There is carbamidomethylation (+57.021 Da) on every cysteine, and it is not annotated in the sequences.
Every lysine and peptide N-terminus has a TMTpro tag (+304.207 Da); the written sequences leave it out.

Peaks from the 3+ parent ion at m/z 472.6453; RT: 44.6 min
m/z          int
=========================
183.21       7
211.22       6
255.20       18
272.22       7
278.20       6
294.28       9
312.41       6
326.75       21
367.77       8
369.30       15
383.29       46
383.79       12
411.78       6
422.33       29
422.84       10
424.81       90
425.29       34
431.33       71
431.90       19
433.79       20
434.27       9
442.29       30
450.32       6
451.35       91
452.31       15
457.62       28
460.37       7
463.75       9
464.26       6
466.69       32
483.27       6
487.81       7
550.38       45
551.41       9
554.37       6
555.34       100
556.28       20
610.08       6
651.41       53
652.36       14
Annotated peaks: 278.20 is b2(2+), 422.33 is y5-18(2+), 424.81 is b5-18(2+), 431.33 is y5(2+), 433.79 is b5(2+), 442.29 is b1, 451.35 is y1, 452.31 is y1 iso1, 466.69 is precursor-18(3+), 483.27 is b6(2+), 487.81 is y6(2+), 550.38 is y2, 551.41 is y2 iso1, 555.34 is b2, 556.28 is b2 iso1, 651.41 is y3
First choice: HLPLTVK (prob. 99%)
Modifications: only the fixed ones | Formula: C54[13C]14H116N12[15N]4O15 | Theoretical neutral mass: 1414.9157 Da | Bonds covered: 5 of 6 | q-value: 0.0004 | Measured neutral mass: 1414.914 Da | Order taken from the database: P3-L4

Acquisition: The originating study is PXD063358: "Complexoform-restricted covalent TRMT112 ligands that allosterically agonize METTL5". The sample comes from Homo sapiens. Chemical proteomic (activity-based protein profiling) study of bicyclopyrrolidine acrylamide stereoprobes to find proteins they engage stereoselectively in human cancer cells, leading to a TRMT112 ligand that acts only in the METTL5 complex. These runs are fractions of one TMT multiplex from protein-directed ABPP in Ramos cells pretreated with non-alkyne competitors or DMSO and then with stereomatched alkyne probes. The sample: strain: Ramos; material: cells; extract: streptavidin enrichment of probe-labelled proteins (protein-directed ABPP); method: TMT multiplex, MS3, Orbitrap; multiplexed conditions: DMSO or competitors FWG-1A, FWG-1B, FWG-2A, FWG-2B (50 µM, 3 h) followed by alkyne probes FWG-3A, FWG-3B, FWG-4A, FWG-4B (10 µM, 1 h); fraction: 10. The protease here was trypsin. Fragmentation = CID. Fragment m/z values are accurate only to about 0.5.